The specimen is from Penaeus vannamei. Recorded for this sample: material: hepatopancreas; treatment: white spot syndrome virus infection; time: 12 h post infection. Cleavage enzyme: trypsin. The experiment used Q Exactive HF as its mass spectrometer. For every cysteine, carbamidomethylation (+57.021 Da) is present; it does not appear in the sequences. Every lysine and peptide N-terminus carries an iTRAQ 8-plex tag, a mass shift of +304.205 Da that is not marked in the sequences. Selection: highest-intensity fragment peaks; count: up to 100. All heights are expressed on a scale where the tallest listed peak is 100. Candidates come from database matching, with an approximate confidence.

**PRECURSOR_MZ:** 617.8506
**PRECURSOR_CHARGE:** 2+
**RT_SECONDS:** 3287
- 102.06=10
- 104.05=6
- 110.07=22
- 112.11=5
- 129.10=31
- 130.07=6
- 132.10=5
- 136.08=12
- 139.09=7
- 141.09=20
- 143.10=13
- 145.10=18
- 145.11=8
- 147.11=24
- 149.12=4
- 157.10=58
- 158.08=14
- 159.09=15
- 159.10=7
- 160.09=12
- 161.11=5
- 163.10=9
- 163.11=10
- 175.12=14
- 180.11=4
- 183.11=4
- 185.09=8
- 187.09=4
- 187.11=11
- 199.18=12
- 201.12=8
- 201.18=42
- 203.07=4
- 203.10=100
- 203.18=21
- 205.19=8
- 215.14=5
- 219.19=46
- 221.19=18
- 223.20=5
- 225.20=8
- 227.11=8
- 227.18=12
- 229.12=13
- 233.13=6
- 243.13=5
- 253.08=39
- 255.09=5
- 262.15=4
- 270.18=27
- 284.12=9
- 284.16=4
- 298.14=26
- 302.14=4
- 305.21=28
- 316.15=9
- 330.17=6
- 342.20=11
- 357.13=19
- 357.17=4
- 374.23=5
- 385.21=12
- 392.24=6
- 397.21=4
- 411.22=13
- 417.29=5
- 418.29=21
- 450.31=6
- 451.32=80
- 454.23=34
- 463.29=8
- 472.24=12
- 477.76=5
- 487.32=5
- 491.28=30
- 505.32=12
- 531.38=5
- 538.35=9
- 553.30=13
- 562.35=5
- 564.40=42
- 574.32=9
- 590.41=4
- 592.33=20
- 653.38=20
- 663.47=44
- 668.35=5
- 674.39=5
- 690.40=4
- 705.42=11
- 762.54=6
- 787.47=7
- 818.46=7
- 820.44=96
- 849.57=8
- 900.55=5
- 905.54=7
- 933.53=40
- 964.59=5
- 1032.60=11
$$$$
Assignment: WTIDLVSP
Probability correct: 98%
Modifications: only the fixed ones
Formula: C51[13C]7H91N12[15N]O16
Precursor error: -3.7 ppm
Protein's organism: Penaeus vannamei
Termini: one end was not made by the enzyme
Residues whose order the peaks leave open: S7-P8
Identified fragments:
y2+: 203.10
b4+: 820.44
b5+: 933.53
b1+: 491.28
intact tag: 305.21
b2+: 592.33
Imm-W: 159.09
b6+: 1032.60
int(IDL): 342.20
b3+: 705.42
b2-H2O+: 574.32
y2-H2O+: 185.09
a1+: 463.29
a5+: 905.54
y3-H2O+: 284.16